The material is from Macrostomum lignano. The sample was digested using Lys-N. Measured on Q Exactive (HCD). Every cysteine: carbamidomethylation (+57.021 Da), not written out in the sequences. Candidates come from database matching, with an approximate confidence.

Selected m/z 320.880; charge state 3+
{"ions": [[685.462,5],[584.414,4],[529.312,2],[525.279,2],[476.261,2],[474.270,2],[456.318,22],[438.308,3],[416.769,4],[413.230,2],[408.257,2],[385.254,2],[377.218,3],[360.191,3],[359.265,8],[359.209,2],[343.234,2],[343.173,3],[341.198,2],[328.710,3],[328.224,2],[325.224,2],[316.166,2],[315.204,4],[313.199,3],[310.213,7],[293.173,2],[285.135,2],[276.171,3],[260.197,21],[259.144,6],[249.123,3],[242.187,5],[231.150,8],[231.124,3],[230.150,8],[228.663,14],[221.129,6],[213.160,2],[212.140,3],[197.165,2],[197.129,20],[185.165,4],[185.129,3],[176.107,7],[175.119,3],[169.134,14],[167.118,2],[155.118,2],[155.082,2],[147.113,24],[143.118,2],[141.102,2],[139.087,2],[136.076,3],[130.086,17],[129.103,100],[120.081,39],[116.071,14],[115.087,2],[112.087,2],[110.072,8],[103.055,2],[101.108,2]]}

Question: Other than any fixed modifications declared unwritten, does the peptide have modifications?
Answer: No, nothing to report.

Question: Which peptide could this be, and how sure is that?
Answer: KFTKPVLK
How sure: firm, 99%

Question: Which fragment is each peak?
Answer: 147.113 y1, 260.197 y2, 359.265 y3, 456.318 y4, 228.663 y4++, 584.414 y5, 685.462 y6, 343.234 y6++, 416.769 y7++, 276.171 b2, 377.218 b3, 129.103 y1-H2O, 130.086 y1-NH3, 242.187 y2-H2O, 438.308 y4-H2O, 408.257 y7-NH3++, 259.144 b2-NH3, 359.209 b3-H2O, 360.191 b3-NH3, 293.173 b5-NH3++, 101.108 a1, 315.204 precursor-NH3+++, 169.134 int. PV-CO, 185.165 int. VL-CO, 197.129 int. PV, 212.140 int. TK-H2O, 213.160 int. VL, 221.129 int. FT-CO, 230.150 int. TK, 249.123 int. FT, 310.213 int. PVL, 325.224 int. KPV, 474.270 int. FTKP, 120.081 immonium F

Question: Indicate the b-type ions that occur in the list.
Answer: b2 and b3.